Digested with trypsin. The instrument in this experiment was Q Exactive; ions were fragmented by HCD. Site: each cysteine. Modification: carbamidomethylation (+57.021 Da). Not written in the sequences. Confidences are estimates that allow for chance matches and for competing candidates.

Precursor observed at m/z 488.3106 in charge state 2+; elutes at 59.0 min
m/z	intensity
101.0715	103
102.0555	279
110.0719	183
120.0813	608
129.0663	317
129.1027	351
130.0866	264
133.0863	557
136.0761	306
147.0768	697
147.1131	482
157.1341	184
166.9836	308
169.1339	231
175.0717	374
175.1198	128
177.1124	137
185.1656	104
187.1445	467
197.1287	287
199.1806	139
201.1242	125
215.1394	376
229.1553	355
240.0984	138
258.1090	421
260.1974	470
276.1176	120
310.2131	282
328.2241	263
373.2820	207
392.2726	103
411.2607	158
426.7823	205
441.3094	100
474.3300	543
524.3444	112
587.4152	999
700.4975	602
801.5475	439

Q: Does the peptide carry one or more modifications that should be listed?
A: No, none.

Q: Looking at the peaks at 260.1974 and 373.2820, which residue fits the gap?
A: Gap: 113.0846 | Match: leucine or isoleucine (L/I) | Residue mass: 113.0841

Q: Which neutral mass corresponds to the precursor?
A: In daltons, 974.607, from (m/z − 1.00728) × 2.

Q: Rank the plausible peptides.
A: SSTLITLLK (0.99)

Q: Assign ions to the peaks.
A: 147.1131 y1 | 260.1974 y2 | 373.2820 y3 | 474.3300 y4 | 587.4152 y5 | 700.4975 y6 | 801.5475 y7 | 175.0717 b2 | 276.1176 b3 | 129.1027 y1-H2O | 130.0866 y1-NH3 | 229.1553 y4-NH3 2+ | 392.2726 y7-H2O 2+ | 258.1090 b3-H2O | 147.0768 a2 | 187.1445 internal TL-CO | 197.1287 internal TL-H2O | 215.1394 internal TL | 310.2131 internal TLI-H2O | 328.2241 internal TLI | 441.3094 internal LITL